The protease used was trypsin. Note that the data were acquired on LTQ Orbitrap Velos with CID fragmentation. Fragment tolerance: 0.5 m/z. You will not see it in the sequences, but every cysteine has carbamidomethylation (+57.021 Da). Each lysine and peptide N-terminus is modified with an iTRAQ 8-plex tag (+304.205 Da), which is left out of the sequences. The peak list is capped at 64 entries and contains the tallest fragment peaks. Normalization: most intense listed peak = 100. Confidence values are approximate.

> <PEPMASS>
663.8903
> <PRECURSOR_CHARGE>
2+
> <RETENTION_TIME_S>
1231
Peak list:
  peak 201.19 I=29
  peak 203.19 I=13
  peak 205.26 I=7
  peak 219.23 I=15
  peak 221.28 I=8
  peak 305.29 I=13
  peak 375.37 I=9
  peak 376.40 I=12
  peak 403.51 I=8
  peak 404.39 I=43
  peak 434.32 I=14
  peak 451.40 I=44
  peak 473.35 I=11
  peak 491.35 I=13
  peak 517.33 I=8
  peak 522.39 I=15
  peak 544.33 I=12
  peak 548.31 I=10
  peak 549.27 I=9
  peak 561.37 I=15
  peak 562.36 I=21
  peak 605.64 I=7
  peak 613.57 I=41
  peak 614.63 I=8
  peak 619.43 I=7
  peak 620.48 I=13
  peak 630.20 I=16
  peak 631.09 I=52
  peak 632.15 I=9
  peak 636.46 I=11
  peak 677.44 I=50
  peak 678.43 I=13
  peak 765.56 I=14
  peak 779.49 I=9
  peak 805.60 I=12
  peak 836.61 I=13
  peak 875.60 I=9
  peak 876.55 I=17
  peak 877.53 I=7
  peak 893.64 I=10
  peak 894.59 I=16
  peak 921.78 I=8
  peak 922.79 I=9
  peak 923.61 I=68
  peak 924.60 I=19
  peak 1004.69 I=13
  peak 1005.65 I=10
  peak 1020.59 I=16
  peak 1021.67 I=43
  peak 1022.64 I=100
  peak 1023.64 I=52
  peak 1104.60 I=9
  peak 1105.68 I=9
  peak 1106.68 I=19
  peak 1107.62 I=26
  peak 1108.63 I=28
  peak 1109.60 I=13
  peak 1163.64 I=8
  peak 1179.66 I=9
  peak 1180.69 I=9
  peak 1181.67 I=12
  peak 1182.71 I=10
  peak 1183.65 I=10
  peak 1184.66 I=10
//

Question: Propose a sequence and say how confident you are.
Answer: VSADGAAK (99%)

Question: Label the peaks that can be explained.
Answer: 923.61 y_7, 677.44 b_4, 451.40 y_1, 404.39 b_1, 562.36 b_3, 924.60 y_7 13C, 876.55 b_7, 522.39 y_2, 765.56 y_5, 434.32 y_1-17, 491.35 b_2, 678.43 b_4 13C, 836.61 y_6, 544.33 b_3-18, 805.60 b_6, 376.40 a_1, 473.35 b_2-18, 877.53 b_7 13C

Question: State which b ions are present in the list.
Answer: b1, b2, b3, b4, b6 and b7.

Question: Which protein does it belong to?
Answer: High mobility group nucleosomal binding domain 1, isoform CRA_c (Hmgn1, A6KPS4, Rattus norvegicus), residues 6 to 13.

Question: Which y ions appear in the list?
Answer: y1, y2, y5, y6 and y7.